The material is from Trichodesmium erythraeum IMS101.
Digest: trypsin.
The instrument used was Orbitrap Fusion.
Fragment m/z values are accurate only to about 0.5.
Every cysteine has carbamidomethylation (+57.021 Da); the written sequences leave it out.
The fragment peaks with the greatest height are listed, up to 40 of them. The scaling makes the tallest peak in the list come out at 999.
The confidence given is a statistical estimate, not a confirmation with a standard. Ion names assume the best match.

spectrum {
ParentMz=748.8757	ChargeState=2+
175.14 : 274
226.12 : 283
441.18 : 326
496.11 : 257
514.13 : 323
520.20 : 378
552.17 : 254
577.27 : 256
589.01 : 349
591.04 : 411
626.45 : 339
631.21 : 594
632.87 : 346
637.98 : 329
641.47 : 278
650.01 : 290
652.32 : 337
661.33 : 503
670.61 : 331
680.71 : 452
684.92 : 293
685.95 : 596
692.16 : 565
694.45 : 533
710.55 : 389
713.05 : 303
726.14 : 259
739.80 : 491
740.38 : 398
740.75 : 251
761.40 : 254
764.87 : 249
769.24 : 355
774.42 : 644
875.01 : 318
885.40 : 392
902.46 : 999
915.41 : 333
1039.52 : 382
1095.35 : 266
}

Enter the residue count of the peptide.
Peptide length = 13 residues.

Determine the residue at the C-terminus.
Arginine (R)

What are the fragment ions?
175.14: y1
226.12: b2-H2O
441.18: b4-NH3
520.20: y9++
577.27: b5-H2O
661.33: y6
684.92: y12++
739.80: precursor-H2O++
774.42: y7
902.46: y8
1039.52: y9

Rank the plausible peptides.
QDLTHQLGQDVSR
ID confidence: confident, 99%